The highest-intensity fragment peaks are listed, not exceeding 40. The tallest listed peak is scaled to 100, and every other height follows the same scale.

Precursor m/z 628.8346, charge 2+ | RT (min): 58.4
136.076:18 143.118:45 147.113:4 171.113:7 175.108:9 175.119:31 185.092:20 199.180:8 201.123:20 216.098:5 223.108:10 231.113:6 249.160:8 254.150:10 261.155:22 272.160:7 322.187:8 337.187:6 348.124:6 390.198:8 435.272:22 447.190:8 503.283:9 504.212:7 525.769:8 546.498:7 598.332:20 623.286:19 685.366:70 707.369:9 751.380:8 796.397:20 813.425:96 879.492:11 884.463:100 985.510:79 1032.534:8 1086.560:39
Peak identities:
| m/z | ion |
|---|---|
| 175.119 | y1 |
| 322.187 | y2 |
| 435.272 | y3 |
| 598.332 | y4 |
| 685.366 | y5 |
| 813.425 | y6 |
| 884.463 | y7 |
| 985.510 | y8 |
| 1086.560 | y9 |
| 171.113 | b2 |
| 272.160 | b3 |
| 796.397 | y6-NH3 |
| 254.150 | b3-H2O |
| 143.118 | a2 |
| 216.098 | int QS |
| 136.076 | imm. Y |
Proposed sequence: GLTTAQSYIFR, very high
Mods: none
Monoisotopic mass: 1255.6561 Da
Precursor mass error: -1.1 ppm
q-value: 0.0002
Source protein: Myomesin-1 (Myom1, Q62234)
Location: 780-790
Stretches of unproven order: G1-L2

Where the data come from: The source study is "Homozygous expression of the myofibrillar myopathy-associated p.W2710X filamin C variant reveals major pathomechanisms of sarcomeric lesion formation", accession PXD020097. Species sampled: Mus musculus. Conditions of this sample: material: soleus muscle fiber sarcoplasm, laser-microdissected; extract: tryptic digest. Protease for the digest: trypsin. The instrument in this experiment was Q Exactive.